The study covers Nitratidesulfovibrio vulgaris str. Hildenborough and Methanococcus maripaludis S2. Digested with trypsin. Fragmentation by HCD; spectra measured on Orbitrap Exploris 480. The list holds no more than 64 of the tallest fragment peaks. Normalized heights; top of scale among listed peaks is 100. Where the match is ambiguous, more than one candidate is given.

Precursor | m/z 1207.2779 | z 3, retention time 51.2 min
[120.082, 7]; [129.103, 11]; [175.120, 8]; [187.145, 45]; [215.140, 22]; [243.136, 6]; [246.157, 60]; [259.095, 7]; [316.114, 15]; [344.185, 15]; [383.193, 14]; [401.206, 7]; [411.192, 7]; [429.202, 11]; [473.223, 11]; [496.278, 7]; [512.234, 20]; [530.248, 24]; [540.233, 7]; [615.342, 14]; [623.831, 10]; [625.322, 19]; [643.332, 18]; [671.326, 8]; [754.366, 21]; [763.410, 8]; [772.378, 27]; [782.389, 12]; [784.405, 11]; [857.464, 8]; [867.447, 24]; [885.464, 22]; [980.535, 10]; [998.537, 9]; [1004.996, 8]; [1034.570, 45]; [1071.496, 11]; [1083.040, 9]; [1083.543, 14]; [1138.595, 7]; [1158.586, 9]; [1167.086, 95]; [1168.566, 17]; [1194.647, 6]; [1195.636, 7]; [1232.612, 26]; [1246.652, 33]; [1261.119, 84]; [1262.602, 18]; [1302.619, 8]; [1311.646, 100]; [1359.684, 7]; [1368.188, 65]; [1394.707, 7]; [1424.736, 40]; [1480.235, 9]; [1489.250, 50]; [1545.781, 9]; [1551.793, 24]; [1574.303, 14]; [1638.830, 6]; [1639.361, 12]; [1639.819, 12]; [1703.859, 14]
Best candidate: TIEEGIELLTGMPAGVRGEDGTFPDGTLFALADAR (0.99)
Modifications: none | Formula: C158H251N41O54S | Monoisotopic mass: 3618.7876 Da | Error: +6.7 ppm | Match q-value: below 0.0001 | Protein: endopeptidase La (DVU_1472, Q72C12) | Position in protein: 761-795 | Taxon: Nitratidesulfovibrio vulgaris | Residues the ladder does not order: T1-I2, P13-A14, G15-V16, R17-D20, G21-F23, P24-D25, G26-L28, F29-D33
Identified fragments: imm. F (120.082); y1 (175.120); a2 (187.145); b2 (215.140); internal IE (243.136); y2 (246.157); internal EE (259.095); internal EEG (316.114); b3 (344.185); internal IEEG (429.202); b4 (473.223); b5-H2O (512.234); b5 (530.248); a6 (615.342); y12^2 (623.831); b6-H2O (625.322); b6 (643.332); b7-H2O (754.366); y7 (763.410); b7 (772.378); a8 (857.464); b8-H2O (867.447); b8 (885.464); b9-H2O (980.535); b9 (998.537); y19^2 (1004.996); y10 (1034.570); y21^2 (1083.040); y21^2 isotope (1083.543); b11-H2O (1138.595); y23-NH3^2 (1158.586); y23^2 (1167.086); y24^2 (1232.612); y12 (1246.652); y25^2 (1261.119); y26^2 (1311.646); y27-NH3^2 (1359.684); y27^2 (1368.188); y28^2 (1424.736); y29-H2O^2 (1480.235); y29^2 (1489.250); y30^2 (1545.781); y15 (1551.793); y31^2 (1574.303); y32^2 (1638.830)